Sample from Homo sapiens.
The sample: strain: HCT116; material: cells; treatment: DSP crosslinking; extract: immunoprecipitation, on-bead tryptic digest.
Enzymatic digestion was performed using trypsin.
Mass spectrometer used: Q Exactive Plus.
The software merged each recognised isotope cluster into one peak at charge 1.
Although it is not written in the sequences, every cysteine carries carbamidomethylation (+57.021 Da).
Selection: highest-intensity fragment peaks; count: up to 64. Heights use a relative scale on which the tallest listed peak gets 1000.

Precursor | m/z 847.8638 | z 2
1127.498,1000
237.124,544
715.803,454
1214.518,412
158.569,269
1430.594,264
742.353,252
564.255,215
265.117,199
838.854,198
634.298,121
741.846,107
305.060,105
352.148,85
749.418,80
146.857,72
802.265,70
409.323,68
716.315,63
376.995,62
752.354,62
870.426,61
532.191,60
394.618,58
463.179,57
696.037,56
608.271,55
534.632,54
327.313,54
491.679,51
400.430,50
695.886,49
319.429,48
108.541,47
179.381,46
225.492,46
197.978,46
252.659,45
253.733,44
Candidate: TYSESPYDTDCTKK
Assignment confidence: 0.90
Close rivals: none in contention
Molecular formula: C71H107N17O29S | Measured neutral mass: 1693.713 Da
Peak assignments:
m/z 237.124: a2
m/z 265.117: b2
m/z 352.148: b3
m/z 463.179: b4-18
m/z 564.255: y9(2+)
m/z 715.803: y12(2+)
m/z 752.354: y6
m/z 838.854: precursor-18(2+)
m/z 1127.498: y9
m/z 1214.518: y10
m/z 1430.594: y12